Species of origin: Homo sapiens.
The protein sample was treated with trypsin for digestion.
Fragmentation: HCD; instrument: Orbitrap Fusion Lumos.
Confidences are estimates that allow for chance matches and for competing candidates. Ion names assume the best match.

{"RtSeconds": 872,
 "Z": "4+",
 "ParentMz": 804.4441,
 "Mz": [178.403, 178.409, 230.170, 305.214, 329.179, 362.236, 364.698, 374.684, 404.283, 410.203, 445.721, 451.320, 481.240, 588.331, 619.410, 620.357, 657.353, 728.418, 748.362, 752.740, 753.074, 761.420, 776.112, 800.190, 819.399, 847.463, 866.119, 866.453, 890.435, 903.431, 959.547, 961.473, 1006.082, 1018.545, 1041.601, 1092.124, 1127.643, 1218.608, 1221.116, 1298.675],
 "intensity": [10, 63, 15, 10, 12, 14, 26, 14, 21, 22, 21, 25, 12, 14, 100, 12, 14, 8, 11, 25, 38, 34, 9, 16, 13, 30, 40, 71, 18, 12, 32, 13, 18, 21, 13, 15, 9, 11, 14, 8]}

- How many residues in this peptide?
  24 residues long.

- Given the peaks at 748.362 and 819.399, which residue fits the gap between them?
  The observed gap, 71.037, agrees with the residue mass of alanine (A), 71.037.

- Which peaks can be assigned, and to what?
  - 451.320: y1
- 619.410: y3
- 959.547: y7
- 761.420: y12(2+)
- 1006.082: y14(2+)
- 1041.601: y15(2+)
- 1092.124: y16(2+)
- 728.418: y16(3+)
- 1127.643: y17(2+)
- 362.236: b1
- 588.331: b3
- 748.362: b4
- 819.399: b5
- 890.435: b6
- 961.473: b7
- 847.463: b12(2+)
- 752.740: b17(3+)
- 1298.675: b21(2+)
- 866.119: b21(3+)
- 800.190: p-NH3(4+)
- 305.214: whole tag
- 753.074: b17(3+) isotope
- 866.453: b21(3+) isotope

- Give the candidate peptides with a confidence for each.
  (+304.21)-GPEC(+57.02)AAAATAGK(+304.21)PPRPDGPADPAK(+304.21) - almost certain, 99%

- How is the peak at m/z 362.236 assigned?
  The m/z 362.236 peak is b1, meaning the first residue (G), charge 1+.